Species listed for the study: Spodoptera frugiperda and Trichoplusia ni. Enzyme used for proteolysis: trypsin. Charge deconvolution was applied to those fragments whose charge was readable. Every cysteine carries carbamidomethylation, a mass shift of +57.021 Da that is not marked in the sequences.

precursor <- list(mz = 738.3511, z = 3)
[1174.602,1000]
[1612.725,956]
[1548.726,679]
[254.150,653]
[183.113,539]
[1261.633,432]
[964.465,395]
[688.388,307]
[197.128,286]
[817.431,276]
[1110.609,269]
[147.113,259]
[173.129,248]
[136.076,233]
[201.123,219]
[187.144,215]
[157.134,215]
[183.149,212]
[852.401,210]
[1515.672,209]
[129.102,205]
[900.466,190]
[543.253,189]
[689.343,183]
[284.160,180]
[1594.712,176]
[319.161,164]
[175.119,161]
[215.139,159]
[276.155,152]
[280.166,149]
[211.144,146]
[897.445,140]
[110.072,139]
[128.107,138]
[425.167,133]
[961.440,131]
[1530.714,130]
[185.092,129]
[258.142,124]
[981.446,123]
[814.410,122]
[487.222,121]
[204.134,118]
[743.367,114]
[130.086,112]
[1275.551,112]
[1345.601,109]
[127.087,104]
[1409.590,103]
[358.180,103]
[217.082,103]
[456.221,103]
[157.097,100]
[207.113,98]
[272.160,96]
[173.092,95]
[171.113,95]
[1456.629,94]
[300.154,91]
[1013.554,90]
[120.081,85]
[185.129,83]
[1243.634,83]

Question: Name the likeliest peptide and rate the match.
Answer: VTAIDTPPDDNIM(ox)ASISHDGK
Match confidence: confident

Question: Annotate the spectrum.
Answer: 110.072 [imm(H)] | 129.102 [y1-H2O] | 130.086 [y1-NH3] | 147.113 [y1] | 173.129 [a2] | 183.113 [b2-H2O] | 201.123 [b2] | 204.134 [y2] | 254.150 [b3-H2O] | 272.160 [b3] | 300.154 [internal AID] | 319.161 [y3] | 425.167 [internal PPDD] | 456.221 [y4] | 543.253 [y5] | 743.367 [y7] | 814.410 [y8] | 897.445 [y9-CH4SO] | 961.440 [y9] | 1515.672 [y14] | 1548.726 [y15-CH4SO] | 1594.712 [y15-H2O] | 1612.725 [y15]

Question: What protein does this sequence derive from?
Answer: Angio-associated migratory cell protein (LOC118273124, A0A2H1WXL3, Spodoptera frugiperda), residues 244 to 264.

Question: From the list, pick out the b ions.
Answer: b2 and b3.